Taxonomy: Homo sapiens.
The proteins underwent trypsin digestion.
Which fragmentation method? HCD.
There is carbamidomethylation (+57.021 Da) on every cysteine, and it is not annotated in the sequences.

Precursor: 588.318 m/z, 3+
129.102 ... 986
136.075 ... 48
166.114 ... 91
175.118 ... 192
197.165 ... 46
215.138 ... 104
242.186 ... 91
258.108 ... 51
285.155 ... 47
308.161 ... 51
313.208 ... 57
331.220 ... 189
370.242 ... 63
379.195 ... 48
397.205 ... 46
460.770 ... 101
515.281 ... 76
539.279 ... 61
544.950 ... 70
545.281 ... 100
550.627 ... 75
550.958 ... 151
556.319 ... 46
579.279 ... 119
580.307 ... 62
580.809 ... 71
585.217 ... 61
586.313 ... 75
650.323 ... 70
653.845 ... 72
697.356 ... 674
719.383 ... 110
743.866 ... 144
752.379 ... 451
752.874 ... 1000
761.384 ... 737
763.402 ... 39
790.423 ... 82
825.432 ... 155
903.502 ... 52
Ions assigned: 136.08 (immonium Y), 166.11 (y2 2+), 175.12 (y1), 242.19 (b2), 258.11 (internal EQ), 313.21 (y2-H2O), 331.22 (y2), 370.24 (b3), 460.77 (y7 2+), 550.63 (y13 3+), 556.32 (y4-NH3), 580.81 (y9-NH3 2+), 586.31 (b5), 653.85 (y10 2+), 697.36 (y11 2+), 719.38 (y5-NH3), 752.38 (y12-H2O 2+), 752.87 (y12-NH3 2+), 761.38 (y12 2+), 790.42 (y6-NH3), 825.43 (y13 2+), 903.50 (y7-NH3)
Rank 1: IKQSEQELAYLERR, 99%
Formula: C76H127N23O25
From protein: RNA-binding protein 6 (RBM6, P78332)
Protein positions: 990-1003
Protein's organism: Homo sapiens